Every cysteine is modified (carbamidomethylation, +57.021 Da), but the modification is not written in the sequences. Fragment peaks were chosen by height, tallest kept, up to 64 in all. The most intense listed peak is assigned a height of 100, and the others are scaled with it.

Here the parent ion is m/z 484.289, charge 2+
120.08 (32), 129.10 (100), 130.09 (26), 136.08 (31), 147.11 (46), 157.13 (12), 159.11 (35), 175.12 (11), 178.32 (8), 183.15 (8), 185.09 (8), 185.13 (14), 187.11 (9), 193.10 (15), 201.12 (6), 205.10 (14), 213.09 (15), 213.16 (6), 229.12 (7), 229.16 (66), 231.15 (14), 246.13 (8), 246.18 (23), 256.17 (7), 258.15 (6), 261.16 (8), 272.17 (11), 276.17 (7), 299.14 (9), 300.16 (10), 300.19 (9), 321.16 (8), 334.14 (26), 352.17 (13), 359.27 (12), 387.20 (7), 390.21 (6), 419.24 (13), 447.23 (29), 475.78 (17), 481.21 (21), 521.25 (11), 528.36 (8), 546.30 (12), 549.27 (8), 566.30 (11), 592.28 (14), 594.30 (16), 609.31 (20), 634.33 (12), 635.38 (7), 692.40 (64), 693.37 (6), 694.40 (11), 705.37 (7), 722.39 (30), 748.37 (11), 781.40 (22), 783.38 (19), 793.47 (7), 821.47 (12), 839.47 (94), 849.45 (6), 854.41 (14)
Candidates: {"KFGFELVK": "99%"}
Share of listed intensity explained: 62%
Cleavages seen: 6 of 7
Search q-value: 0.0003
Protein match: RRP12-like protein (RRP12, Q5JTH9)
Location: 1014-1021
Neutral mass: 966.563 Da
Order not shown by the fragments: F4-E5
Peaks accounted for:
immonium F	120.08
y1-H2O	129.10
y1-NH3	130.09
y1	147.11
int. FG	205.10
int. LV	213.16
y2-NH3	229.16
y2	246.18
b2	276.17
int. GFE	334.14
int. FGF	352.17
y3	359.27
int. FEL	390.21
int. GFEL	447.23
precursor-NH3²⁺	475.78
int. FGFE	481.21
b5-NH3	592.28
b5	609.31
y5	635.38
y6	692.40
a6	694.40
b6-NH3	705.37
b6	722.39
a7	793.47
b7	821.47
y7	839.47

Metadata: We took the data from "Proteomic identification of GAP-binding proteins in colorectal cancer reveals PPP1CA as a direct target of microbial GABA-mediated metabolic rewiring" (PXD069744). The sample is from Homo sapiens. The sample: strain: RKO; material: cell lysate; health: colorectal cancer; treatment: vehicle (DMSO). enzyme=trypsin. For these measurements the instrument was Orbitrap Fusion Lumos and fragmentation was done by HCD.